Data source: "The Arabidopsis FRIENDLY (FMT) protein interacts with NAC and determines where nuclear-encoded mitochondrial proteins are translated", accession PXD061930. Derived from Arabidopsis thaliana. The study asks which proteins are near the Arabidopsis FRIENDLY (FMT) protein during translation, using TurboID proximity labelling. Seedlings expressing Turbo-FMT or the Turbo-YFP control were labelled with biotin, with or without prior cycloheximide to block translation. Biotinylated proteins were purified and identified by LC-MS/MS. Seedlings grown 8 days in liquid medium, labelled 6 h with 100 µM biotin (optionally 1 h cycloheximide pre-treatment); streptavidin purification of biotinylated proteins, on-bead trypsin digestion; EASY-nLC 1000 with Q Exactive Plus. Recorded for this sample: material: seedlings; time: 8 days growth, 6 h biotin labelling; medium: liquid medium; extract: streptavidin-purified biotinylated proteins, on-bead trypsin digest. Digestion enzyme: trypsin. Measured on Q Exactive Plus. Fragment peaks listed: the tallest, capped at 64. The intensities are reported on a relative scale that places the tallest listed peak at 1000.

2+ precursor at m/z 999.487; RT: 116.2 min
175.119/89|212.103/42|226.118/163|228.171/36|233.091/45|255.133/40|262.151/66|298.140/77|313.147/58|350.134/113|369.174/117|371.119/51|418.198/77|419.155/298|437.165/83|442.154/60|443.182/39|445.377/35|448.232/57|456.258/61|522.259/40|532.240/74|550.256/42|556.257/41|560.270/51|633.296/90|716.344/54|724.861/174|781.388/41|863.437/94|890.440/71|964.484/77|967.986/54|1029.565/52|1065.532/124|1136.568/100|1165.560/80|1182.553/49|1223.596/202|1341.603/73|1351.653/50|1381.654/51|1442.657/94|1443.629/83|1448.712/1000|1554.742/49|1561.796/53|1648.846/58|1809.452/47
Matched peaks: 175.119 = y1, 262.151 = y2, 448.232 = y3, 863.437 = y8, 964.484 = y9, 1065.532 = y10, 1136.568 = y11, 1223.596 = y12, 1351.653 = y13, 1448.712 = y14, 724.861 = y14²⁺, 1561.796 = y15, 1648.846 = y16, 350.134 = b3, 437.165 = b4, 550.256 = b5, 560.270 = y11-NH3²⁺, 716.344 = y14-NH3²⁺, 419.155 = b4-H2O, 532.240 = b5-H2O, 522.259 = a5, 226.118 = int. PQ
Peptide: DAYSLPQSATTGTGSLWSR, probability 99%
Molecular formula: C86H132N24O31
Share of listed intensity explained: 65%
Cleavages seen: 12 of 18
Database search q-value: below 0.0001
Order not shown by the fragments: D1-Y3, G12-L16